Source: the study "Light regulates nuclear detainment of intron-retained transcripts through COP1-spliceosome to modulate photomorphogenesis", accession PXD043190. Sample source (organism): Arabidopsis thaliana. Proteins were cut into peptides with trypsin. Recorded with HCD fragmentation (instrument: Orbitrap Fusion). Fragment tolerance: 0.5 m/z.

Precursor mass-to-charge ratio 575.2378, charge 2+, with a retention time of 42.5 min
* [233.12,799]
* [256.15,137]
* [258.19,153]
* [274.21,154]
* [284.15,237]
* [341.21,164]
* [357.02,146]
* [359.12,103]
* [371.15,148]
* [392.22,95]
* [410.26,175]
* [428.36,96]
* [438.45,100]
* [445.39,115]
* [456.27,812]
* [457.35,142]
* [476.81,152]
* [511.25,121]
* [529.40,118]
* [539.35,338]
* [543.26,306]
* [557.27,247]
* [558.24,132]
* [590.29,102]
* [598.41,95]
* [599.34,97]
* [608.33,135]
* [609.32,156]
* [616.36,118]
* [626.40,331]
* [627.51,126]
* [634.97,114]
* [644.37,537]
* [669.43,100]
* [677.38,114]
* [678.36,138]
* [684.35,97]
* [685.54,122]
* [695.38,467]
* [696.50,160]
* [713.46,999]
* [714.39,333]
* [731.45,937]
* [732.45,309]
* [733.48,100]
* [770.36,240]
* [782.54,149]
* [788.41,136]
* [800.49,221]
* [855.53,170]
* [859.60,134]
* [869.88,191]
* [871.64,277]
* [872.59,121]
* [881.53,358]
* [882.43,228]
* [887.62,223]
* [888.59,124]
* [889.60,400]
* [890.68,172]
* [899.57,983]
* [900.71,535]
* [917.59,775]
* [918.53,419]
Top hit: SPGEGDTSWVD, probability 99%
Modified residues: none | Molecular formula: C48H68N12O21 | Theoretical neutral mass: 1148.4622 Da | Error: -1.0 ppm | Intensity explained: 38% | Observed mass: 1148.461 Da | Peptide ends: one end was not made by the enzyme
Fragment matches: 233.12 = y2, 371.15 = b4, 428.36 = b5, 543.26 = b6, 644.37 = b7, 731.45 = b8, 917.59 = b9, 410.26 = b5-H2O, 626.40 = b7-H2O, 713.46 = b8-H2O, 627.51 = b7-H2O M+1, 714.39 = b8-H2O M+1, 732.45 = b8 M+1, 918.53 = b9 M+1